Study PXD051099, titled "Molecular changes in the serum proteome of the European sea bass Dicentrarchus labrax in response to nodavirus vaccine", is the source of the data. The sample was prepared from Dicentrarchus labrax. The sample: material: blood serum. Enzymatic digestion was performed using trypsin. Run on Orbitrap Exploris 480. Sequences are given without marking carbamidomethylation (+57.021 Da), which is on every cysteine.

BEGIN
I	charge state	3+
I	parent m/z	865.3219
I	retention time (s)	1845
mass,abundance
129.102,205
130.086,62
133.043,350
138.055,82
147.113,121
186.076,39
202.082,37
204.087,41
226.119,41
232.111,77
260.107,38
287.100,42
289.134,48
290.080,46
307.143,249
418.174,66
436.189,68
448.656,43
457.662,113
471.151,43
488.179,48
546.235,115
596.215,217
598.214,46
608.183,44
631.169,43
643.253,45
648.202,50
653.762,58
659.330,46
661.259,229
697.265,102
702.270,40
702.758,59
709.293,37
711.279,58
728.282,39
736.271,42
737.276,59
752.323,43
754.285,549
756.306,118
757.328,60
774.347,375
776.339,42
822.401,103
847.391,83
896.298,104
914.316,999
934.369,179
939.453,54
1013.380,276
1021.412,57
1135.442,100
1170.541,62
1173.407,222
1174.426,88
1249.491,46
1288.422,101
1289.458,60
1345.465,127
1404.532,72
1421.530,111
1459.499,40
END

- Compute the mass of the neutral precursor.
  The neutral mass is 2592.944 Da, from (m/z − 1.00728) × 3.

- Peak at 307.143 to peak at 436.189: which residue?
  Difference 129.046, in line with glutamate (E) (residue mass 129.043).

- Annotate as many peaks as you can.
  129.102 → y1-18
130.086 → y1-17
133.043 → imm. C(cam)
147.113 → y1
202.082 → int. SN
226.119 → b2-18
232.111 → int. CV-28
260.107 → int. CV
287.100 → int. DNG
289.134 → y2-18
290.080 → int. CE
307.143 → y2
418.174 → y3-18
436.189 → y3
448.656 → y7-18^2
457.662 → y7^2
546.235 → b5
596.215 → y4
643.253 → b6-18
653.762 → b12^2
661.259 → b6
697.265 → y5
702.270 → b13-18^2
702.758 → b13-17^2
711.279 → b13^2
736.271 → y6-18
754.285 → y6
757.328 → b7-17
774.347 → b7
896.298 → y7-18
914.316 → y7
934.369 → b8
1013.380 → y8
1021.412 → b9
1135.442 → b10
1173.407 → y9
1249.491 → b11
1345.465 → y11
1404.532 → b13-17
1421.530 → b13
1459.499 → y12

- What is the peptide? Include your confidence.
  1. KDNGMDICSNNGDCVCGTCECK (0.99)

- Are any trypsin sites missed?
  Yes, 1; the enzyme did not cut after K1.